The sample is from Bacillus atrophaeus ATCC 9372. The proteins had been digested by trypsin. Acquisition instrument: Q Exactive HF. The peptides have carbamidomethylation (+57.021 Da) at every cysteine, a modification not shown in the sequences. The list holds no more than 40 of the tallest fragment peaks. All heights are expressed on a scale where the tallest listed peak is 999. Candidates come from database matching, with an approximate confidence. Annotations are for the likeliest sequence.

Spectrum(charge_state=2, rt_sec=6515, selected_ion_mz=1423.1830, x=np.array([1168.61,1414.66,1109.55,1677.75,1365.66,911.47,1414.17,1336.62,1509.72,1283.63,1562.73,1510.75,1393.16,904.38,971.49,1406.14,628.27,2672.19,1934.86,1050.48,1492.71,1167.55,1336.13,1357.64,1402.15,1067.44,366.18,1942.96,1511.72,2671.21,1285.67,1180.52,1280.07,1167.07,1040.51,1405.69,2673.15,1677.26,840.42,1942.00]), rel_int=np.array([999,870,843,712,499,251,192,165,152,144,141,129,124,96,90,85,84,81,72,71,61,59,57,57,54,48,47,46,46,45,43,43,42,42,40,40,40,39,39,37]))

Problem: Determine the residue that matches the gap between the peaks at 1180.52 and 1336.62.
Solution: They sit 156.10 apart, and that matches arginine (R) (residue mass 156.10).

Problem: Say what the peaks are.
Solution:
m/z 840.42: y6
m/z 911.47: y7
m/z 1040.51: y8
m/z 1168.61: y9
m/z 1283.63: y10
m/z 1509.72: y12
m/z 1942.00: y15
m/z 971.49: y15++
m/z 1109.55: y17++
m/z 1167.07: y18++
m/z 1365.66: y21++
m/z 366.18: b3
m/z 628.27: b5
m/z 904.38: b7
m/z 1067.44: b8
m/z 1180.52: b9
m/z 1336.62: b10
m/z 1562.73: b12
m/z 1677.75: b13
m/z 1934.86: b15
m/z 2671.21: b21
m/z 1336.13: b21++
m/z 1492.71: y12-NH3
m/z 1414.17: precursor-H2O++
m/z 1414.66: precursor-NH3++
m/z 2672.19: b21 isotope

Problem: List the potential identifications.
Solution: {"DIHFDFEYLRPEDKEAYNQFLR": "99%"}

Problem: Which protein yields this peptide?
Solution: Spore peptidoglycan hydrolase (BATR1942_18690, A0ABN3ZFU9), residues 206 to 227.

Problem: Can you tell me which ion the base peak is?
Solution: Assignment for m/z 1168.61: y9, i.e. the last 9 residues (KEAYNQFLR), charge 1+.

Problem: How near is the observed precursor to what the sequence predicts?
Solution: Theoretical m/z = 1423.1826, thus error = +0.2 ppm.